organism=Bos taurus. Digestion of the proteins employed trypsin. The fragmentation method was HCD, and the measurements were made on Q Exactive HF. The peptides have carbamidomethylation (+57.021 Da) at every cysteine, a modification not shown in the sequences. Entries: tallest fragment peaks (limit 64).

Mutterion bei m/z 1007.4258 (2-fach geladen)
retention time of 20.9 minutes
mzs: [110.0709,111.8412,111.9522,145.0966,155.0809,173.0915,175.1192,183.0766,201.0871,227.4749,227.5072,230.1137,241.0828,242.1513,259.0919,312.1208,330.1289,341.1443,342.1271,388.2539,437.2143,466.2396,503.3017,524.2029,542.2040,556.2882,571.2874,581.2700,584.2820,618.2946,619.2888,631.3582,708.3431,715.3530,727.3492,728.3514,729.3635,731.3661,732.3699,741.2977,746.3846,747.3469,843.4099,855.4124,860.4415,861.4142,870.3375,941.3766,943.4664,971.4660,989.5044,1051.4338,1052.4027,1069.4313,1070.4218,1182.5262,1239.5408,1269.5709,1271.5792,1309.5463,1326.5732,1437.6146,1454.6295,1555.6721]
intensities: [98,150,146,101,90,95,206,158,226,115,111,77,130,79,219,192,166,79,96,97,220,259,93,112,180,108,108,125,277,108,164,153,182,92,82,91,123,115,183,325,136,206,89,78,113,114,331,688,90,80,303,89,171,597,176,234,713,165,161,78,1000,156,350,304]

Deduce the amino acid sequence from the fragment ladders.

Neutral precursor mass: 2012.837 Da, from m/z 1007.4258 at charge 2+.

With water plus a proton (19.018) as the starting point, the y ladder from the C-terminus reads:
y1 175.1192: +156.1014 = R
y3 466.2396: +291.1204 = maybe Q + Y; order not shown
y4 581.2700: +115.0304 = D
y5 741.2977: +160.0277 = C(+57.02)
y6 870.3375: +129.0398 = E
y7 941.3766: +71.0391 = A
y8 1069.4313: +128.0547 = Q
y9 1182.5262: +113.0949 = L/I
y10 1239.5408: +57.0146 = G
y11 1326.5732: +87.0324 = S
y12 1454.6295: +128.0563 = Q
y13 1555.6721: +101.0426 = T
What remains between the final y ion and the whole peptide (MH+)? 458.17 = an unread stretch

b series, read from the N-terminus, beginning at a proton (1.007):
b2 201.0871: +200.0798 = maybe A + E; order not shown
b3 330.1289: +129.0418 = E

From b 330.1289, y 1555.6721 and the neutral mass: 129.05 = E

So far the sequence reads (200.0798 Da)EETQSGLQAECD(291.1204 Da)R, with masses in place of the unread parts. I and L are not distinguished.

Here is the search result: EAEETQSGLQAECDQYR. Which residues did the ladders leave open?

200.0798 = EA (calculated 200.080)
291.1204 = QY (calculated 291.122)
Calculated mass 2012.838 Da; observed 2012.837 Da.

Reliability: 99%
Fragment ions: 175.1192 y1+, 466.2396 y3+, 581.2700 y4+, 741.2977 y5+, 870.3375 y6+, 941.3766 y7+, 1069.4313 y8+, 1182.5262 y9+, 1239.5408 y10+, 1326.5732 y11+, 1454.6295 y12+, 1555.6721 y13+, 201.0871 b2+, 330.1289 b3+, 1051.4338 y8-H2O+, 1052.4027 y8-NH3+, 1309.5463 y11-NH3+, 1437.6146 y12-NH3+, 183.0766 b2-H2O+, 312.1208 b3-H2O+, 542.2040 b5-H2O+, 173.0915 a2+, 230.1137 int(TQ), 241.0828 int(EE-H2O), 242.1513 int(LQ), 259.0919 int(EE)